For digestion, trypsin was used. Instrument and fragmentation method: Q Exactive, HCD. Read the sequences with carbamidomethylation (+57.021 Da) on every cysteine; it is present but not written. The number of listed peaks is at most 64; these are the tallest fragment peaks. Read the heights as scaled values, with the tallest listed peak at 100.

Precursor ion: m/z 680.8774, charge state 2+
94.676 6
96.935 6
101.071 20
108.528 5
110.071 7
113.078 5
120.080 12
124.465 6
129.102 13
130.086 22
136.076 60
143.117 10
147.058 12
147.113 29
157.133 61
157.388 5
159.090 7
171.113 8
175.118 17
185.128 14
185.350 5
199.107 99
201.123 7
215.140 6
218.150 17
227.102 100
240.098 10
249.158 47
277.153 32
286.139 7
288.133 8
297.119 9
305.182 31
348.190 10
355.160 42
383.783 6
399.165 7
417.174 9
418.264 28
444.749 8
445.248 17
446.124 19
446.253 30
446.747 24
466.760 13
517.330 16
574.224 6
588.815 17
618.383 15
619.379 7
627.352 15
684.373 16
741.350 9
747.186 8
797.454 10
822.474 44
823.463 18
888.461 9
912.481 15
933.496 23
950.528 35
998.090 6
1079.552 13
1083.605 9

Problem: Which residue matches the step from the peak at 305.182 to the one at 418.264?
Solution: The residue matching the gap of 113.082 is leucine or isoleucine (L/I), residue mass 113.084.

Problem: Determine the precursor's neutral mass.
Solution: 1359.740 Da, i.e. (m/z − 1.00728) × 2.

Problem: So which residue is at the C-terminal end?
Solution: The residue is lysine (K).

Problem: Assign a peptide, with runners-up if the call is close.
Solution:
  ALPEQGFTVLSAK	99%

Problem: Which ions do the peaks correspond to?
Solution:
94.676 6 unknown
96.935 6 unknown
101.071 20 imm. Q
108.528 5 unknown
110.071 7 unknown
113.078 5 unknown
120.080 12 imm. F
124.465 6 unknown
129.102 13 y1-H2O
130.086 22 y1-NH3
136.076 60 unknown
143.117 10 unknown
147.058 12 unknown
147.113 29 y1
157.133 61 a2
157.388 5 unknown
159.090 7 unknown
171.113 8 unknown
175.118 17 unknown
185.128 14 b2
185.350 5 unknown
199.107 99 unknown
201.123 7 y2-NH3
215.140 6 unknown
218.150 17 y2
227.102 100 unknown
240.098 10 unknown
249.158 47 unknown
277.153 32 unknown
286.139 7 unknown
288.133 8 unknown
297.119 9 unknown
305.182 31 y3
348.190 10 FTV internal
355.160 42 PEQ internal
383.783 6 unknown
399.165 7 unknown
417.174 9 unknown
418.264 28 y4
444.749 8 unknown
445.248 17 unknown
446.124 19 unknown
446.253 30 unknown
446.747 24 unknown
466.760 13 y9-H2O++
517.330 16 y5
574.224 6 unknown
588.815 17 y11++
618.383 15 y6
619.379 7 unknown
627.352 15 unknown
684.373 16 unknown
741.350 9 unknown
747.186 8 unknown
797.454 10 unknown
822.474 44 y8
823.463 18 unknown
888.461 9 unknown
912.481 15 unknown
933.496 23 y9-NH3
950.528 35 y9
998.090 6 unknown
1079.552 13 unknown
1083.605 9 unknown

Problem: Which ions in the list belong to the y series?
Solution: y1, y2, y3, y4, y5, y6, y8, y9 and y11.

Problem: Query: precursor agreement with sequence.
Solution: The calculated value is m/z 680.8772, and the resulting error is +0.3 ppm.